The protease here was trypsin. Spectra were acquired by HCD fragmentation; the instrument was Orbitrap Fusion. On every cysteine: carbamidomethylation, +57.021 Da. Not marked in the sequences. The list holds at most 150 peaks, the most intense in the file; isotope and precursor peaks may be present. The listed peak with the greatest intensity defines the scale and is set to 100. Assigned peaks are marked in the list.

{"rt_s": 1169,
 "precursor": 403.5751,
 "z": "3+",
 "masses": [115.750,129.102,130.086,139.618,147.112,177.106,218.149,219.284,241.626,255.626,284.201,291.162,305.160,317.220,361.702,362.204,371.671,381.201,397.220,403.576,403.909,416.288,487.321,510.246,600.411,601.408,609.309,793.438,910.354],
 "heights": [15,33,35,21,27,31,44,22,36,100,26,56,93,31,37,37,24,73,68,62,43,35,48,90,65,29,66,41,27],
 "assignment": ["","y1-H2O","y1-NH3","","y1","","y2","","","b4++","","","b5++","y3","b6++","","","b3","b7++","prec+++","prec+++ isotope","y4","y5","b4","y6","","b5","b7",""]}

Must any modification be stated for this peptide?
Nope.

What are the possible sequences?
RSHEVLAVVAK
ID confidence: almost certain

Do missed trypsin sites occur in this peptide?
The number of missed sites is 1: after R1.

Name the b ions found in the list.
b3, b4, b5, b6 and b7.

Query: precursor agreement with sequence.
The calculated value is m/z 403.5752, and the resulting error is -0.2 ppm.

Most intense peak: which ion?
The peak at m/z 255.626 is assigned to b4++, which represents the first 4 residues (RSHE), charge 2+.